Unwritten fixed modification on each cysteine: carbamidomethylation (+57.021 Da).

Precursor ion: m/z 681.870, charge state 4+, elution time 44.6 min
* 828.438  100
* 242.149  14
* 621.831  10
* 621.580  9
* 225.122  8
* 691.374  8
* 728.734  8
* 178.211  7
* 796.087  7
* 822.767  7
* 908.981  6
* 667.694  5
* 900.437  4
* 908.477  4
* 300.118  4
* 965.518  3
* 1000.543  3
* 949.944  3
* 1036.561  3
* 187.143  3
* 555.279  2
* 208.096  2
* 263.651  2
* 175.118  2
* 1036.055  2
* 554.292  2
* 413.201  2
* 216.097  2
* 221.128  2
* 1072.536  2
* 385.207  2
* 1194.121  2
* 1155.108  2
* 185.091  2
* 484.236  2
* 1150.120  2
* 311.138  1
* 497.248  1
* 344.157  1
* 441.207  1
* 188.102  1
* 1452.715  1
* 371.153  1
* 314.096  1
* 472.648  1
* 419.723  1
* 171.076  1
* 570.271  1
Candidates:
1) LQPSDLAALGVTNQRETTVVWNRR - 90%
Modifications: none | Molecular formula: C117H194N38O37 | Explained intensity: 74% | Backbone bonds with an ion: 8 of 23 | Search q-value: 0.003 | Taxon: Mycolicibacterium smegmatis | Observed mass: 2723.451 Da | Order not fixed by the main ion series: L1-Q2, A8-L9, G10-R23
Fragment matches:
* 828.438  100 = y22+++
* 242.149  14 = b2
* 621.831  10 = y22++++ isotope
* 621.580  9 = y22++++
* 225.122  8 = b2-NH3
* 691.374  8 = unassigned
* 728.734  8 = y19+++
* 178.211  7 = unassigned
* 796.087  7 = y21+++
* 822.767  7 = unassigned
* 908.981  6 = y15++ isotope
* 667.694  5 = unassigned
* 900.437  4 = unassigned
* 908.477  4 = y15++
* 300.118  4 = PSD internal
* 965.518  3 = unassigned
* 1000.543  3 = y17++
* 949.944  3 = unassigned
* 1036.561  3 = y18++ isotope
* 187.143  3 = unassigned
* 555.279  2 = PSDLAA internal
* 208.096  2 = unassigned
* 263.651  2 = unassigned
* 175.118  2 = y1
* 1036.055  2 = y18++
* 554.292  2 = unassigned
* 413.201  2 = PSDL internal
* 216.097  2 = TN internal
* 221.128  2 = unassigned
* 1072.536  2 = unassigned
* 385.207  2 = unassigned
* 1194.121  2 = unassigned
* 1155.108  2 = unassigned
* 185.091  2 = PS internal
* 484.236  2 = PSDLA internal
* 1150.120  2 = y20++
* 311.138  1 = unassigned
* 497.248  1 = unassigned
* 344.157  1 = TNQ internal
* 441.207  1 = unassigned
* 188.102  1 = TN-CO internal
* 1452.715  1 = unassigned
* 371.153  1 = unassigned
* 314.096  1 = unassigned
* 472.648  1 = unassigned
* 419.723  1 = unassigned
* 171.076  1 = unassigned
* 570.271  1 = unassigned

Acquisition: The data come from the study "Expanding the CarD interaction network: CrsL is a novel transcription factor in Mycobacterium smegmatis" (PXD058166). Species sampled: Mycolicibacterium smegmatis. Recorded for this sample: material: cells; genotype: ApeB-FLAG; treatment: anhydrotetracycline induction; dose: 10 ng/mL anhydrotetracycline; time: stationary phase (24 h); medium: Middlebrook 7H9 with 0.2% glycerol and 0.05% Tween 80; extract: anti-FLAG immunoprecipitation eluate. Proteins were cut into peptides with trypsin. Acquisition: HCD on Orbitrap Fusion Lumos.